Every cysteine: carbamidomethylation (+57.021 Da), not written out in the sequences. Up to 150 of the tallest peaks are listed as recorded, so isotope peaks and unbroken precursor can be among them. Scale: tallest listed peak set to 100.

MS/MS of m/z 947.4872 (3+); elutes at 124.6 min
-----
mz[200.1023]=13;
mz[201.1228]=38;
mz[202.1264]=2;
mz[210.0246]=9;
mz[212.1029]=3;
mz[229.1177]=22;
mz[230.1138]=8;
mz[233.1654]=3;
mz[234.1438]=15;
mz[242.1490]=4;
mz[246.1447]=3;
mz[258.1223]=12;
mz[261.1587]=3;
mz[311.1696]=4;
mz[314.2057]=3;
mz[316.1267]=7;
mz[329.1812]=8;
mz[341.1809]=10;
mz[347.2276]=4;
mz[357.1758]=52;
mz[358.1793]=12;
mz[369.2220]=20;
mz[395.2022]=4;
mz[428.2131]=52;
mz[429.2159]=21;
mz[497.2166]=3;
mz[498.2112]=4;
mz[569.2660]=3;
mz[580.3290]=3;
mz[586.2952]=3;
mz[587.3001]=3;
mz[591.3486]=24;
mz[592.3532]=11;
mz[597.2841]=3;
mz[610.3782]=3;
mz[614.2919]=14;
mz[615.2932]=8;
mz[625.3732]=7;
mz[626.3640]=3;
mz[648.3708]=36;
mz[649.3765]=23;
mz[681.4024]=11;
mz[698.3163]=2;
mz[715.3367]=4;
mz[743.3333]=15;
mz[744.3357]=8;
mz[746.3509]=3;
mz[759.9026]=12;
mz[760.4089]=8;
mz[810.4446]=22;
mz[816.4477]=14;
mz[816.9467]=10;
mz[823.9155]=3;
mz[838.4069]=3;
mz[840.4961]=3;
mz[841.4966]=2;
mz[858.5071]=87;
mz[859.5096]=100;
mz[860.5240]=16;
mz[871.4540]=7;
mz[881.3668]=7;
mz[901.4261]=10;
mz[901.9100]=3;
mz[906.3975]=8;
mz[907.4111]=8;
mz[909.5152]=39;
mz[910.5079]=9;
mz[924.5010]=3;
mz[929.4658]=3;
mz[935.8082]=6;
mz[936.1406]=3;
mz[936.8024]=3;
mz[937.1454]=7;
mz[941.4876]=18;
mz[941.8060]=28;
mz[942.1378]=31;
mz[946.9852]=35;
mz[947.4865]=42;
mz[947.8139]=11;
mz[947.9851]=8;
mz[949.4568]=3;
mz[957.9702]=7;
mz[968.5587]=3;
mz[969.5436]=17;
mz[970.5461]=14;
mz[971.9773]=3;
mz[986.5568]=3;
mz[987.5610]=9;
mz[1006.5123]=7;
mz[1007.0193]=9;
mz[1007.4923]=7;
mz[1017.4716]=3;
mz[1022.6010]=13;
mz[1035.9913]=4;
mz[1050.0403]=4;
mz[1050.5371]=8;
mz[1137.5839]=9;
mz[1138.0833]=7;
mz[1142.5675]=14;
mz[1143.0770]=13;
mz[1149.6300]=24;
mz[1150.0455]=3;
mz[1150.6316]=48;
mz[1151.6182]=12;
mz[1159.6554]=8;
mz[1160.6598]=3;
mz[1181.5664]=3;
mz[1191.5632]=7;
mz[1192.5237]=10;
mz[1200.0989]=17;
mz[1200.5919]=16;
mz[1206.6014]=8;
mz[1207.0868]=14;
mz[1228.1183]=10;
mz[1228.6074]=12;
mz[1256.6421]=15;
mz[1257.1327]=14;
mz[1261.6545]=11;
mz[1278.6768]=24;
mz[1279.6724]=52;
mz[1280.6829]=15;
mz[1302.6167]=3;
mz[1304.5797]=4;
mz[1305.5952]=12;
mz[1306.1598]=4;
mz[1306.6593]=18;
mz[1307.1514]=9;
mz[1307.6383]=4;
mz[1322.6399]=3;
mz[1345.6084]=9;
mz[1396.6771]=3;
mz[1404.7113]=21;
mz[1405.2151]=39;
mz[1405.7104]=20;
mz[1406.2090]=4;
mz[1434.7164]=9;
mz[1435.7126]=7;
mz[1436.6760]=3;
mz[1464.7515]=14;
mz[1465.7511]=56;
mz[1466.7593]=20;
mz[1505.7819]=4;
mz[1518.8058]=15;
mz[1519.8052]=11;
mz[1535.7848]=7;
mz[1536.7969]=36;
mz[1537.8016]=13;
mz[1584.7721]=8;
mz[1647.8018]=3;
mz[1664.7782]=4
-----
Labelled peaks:
- 369.2220: y3 +PPR
- 610.3782: y5 +LQ
- 681.4024: y6 +A
- 810.4446: y7 +E
- 909.5152: y8 +V
- 1022.6010: y9 +L
- 1159.6554: y10 +H
- 580.3290: y10^2
- 1518.8058: y13 +PFD
- 759.9026: y13^2
- 816.4477: y14^2 +L
- 1006.5123: y17^2 +HQD
- 1050.0403: y18^2 +S
- 1142.5675: y20^2 +GQ
- 1200.0989: y21^2 +D
- 1256.6421: y22^2 +I
- 1306.1598: y23^2 +V
- 230.1138: b2 +QT
- 329.1812: b3 +V
- 1322.6399: b12
- 1404.7113: y12-17
- 929.4658: y16-17^2
- 1191.5632: y21-17^2
- 212.1029: b2-18
- 311.1696: b3-18
- 597.2841: b6-17
- 1192.5237: b11-17
- 1305.5952: b12-17
- 1664.7782: b15-17
- 901.4261: b16-17^2
- 957.9702: b17-17^2
- 1007.4923: b18-17^2
- 1228.1183: b22-17^2
- 941.4876: parent-18^3
- 941.8060: parent-17^3
- 947.4865: parent^3
- 314.2057: int TVI
- 357.1758: int QDL
- 497.2166: int PFDH
- 358.1793: int QDL isotope
- 760.4089: y13^2 isotope
- 816.9467: y14^2 isotope
- 942.1378: parent-17^3 isotope
- 947.8139: parent^3 isotope
- 1007.0193: y17^2 isotope
- 1050.5371: y18^2 isotope
- 1143.0770: y20^2 isotope
- 1160.6598: y10 isotope
- 1200.5919: y21^2 isotope
- 1405.7104: y12-17 isotope
- 1519.8052: y13 isotope
Rank 1: QTVIDGQSHQDLPFDHLVEALQPPR, probability 99%
Modifications: none; Formula: C125H194N36O40; Calculated monoisotopic mass: 2839.4253 Da; Precursor mass error: +5.1 ppm; Share of listed intensity explained: 33%; Cleavages seen: 15 of 24; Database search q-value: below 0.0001; Organism: Pseudomonas aeruginosa; Measured neutral mass: 2839.440 Da; Order taken from the database: Q1-T2, G6-Q7, H9-D11, P13-D15, L21-Q22, P23-R25

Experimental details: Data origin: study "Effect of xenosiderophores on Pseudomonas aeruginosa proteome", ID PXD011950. Species of origin: Pseudomonas aeruginosa PAO1. The sample: strain: PAO1; material: cell lysate; medium: iron-starvation medium. The sample was digested using trypsin. These spectra were measured on Q Exactive.